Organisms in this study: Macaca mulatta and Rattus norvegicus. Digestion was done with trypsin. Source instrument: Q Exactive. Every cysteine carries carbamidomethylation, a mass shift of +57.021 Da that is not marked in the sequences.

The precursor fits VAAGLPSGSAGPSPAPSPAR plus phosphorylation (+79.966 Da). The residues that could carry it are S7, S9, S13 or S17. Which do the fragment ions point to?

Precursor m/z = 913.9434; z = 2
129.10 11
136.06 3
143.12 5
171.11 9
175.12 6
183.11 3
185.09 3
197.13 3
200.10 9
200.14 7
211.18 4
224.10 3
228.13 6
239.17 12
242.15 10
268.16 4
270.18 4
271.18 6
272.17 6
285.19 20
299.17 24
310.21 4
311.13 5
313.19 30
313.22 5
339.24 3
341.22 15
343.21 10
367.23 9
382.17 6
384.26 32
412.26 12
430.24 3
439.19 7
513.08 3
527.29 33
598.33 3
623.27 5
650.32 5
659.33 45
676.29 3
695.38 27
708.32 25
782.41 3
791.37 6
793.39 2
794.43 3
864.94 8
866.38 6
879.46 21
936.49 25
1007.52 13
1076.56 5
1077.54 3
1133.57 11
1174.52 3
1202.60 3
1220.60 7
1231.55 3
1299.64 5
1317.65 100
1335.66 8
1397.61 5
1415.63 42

The modified site is S9, giving VAAGLPSGS(ph)AGPSPAPSPAR. Localization to S9 is in line with y12 at 1174.52 and y13 at 1231.55; localization to S7 is not. S9 fits y9 at 879.46, y10 at 936.49 and y11 at 1007.52; the alternative, S13, fails to. A fit to y5 at 527.29, y7 at 695.38 and y10 at 936.49 is obtained with S9 and not with S17.

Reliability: near certain, 99%
Peak assignments: 1317.65 y15-H3PO4; 659.33 y15-H3PO4²⁺; 1415.63 y15; 527.29 y5; 384.26 a5; 313.19 int AAGL; 695.38 y7; 708.32 y15²⁺; 936.49 y10; 299.17 b4; 879.46 y9; 1007.52 y11; 412.26 b5; 1133.57 y13-H3PO4; 343.21 y3; 242.15 b3; 171.11 b2; 200.10 int AAG; 1220.60 y14-H3PO4; 175.12 y1; 271.18 a4; 143.12 a2; 1397.61 y15-H2O; 268.16 int GLP; 185.09 int PS; 598.33 y6; 430.24 y4; 1174.52 y12; 1202.60 b15-H3PO4; 782.41 y8; 1231.55 y13